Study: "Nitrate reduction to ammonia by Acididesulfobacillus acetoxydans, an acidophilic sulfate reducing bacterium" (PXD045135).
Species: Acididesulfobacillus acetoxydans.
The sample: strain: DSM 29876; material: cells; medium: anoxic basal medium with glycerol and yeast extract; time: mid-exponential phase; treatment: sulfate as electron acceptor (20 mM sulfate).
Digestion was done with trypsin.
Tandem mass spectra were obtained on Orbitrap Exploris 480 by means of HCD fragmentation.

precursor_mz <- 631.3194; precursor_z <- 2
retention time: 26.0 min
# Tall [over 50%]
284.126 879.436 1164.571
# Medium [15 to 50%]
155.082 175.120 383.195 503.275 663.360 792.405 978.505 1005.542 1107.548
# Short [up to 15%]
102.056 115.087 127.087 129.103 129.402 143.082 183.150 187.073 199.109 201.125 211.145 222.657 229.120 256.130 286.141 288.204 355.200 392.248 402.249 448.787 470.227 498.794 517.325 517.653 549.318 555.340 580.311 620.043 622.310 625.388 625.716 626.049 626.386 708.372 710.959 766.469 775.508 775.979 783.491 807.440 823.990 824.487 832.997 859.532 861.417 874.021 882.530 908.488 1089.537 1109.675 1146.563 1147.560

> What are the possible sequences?
PGEVSENFNIR
Probability: 99%

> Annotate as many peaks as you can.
[(175.120, "y1+"), (288.204, "y2+"), (402.249, "y3+"), (549.318, "y4+"), (663.360, "y5+"), (792.405, "y6+"), (879.436, "y7+"), (978.505, "y8+"), (1107.548, "y9+"), (1164.571, "y10+"), (155.082, "b2+"), (284.126, "b3+"), (383.195, "b4+"), (470.227, "b5+"), (1089.537, "y9-H2O+"), (1146.563, "y10-H2O+"), (127.087, "a2+"), (256.130, "a3+"), (355.200, "a4+"), (622.310, "parent-H2O++"), (187.073, "int. GE"), (201.125, "int. EV-CO"), (229.120, "int. EV"), (286.141, "int. GEV"), (102.056, "imm E"), (1147.560, "y10-H2O+ iso1")]

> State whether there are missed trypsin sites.
There are none.